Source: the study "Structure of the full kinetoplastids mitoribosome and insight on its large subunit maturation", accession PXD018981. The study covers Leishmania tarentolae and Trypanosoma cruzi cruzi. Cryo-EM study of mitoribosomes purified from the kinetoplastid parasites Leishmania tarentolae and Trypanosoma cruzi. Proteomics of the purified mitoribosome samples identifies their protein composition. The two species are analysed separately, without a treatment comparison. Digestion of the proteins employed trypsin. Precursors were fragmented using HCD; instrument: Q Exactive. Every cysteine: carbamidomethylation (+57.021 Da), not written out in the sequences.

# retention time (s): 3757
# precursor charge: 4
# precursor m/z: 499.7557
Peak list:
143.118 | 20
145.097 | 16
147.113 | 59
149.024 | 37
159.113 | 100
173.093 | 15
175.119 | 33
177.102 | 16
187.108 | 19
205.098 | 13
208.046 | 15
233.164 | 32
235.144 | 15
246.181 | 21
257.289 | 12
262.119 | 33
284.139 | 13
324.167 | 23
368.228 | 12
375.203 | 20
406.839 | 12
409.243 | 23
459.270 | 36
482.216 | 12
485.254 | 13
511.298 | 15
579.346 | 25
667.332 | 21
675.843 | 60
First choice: SVHYLAHQHDQTGIYVK
ID confidence: highly likely, 90%
Other contenders: nothing close
Chemical formula: C90H134N26O26; Mass error: -1.3 ppm; Backbone bonds with an ion: 6 of 16; Protein: DNA photolyase, putative (LtaPh_0903600, A0A640K9A1); Protein positions: 912-928; Species: Leishmania tarentolae
Assignments: y1 +K 147.113 | y2 +V 246.181 | y3 +Y 409.243 | y5 +GI 579.346 | b2 +SV 187.108 | b3 +H 324.167 | a2 159.113 | int HYLA 485.254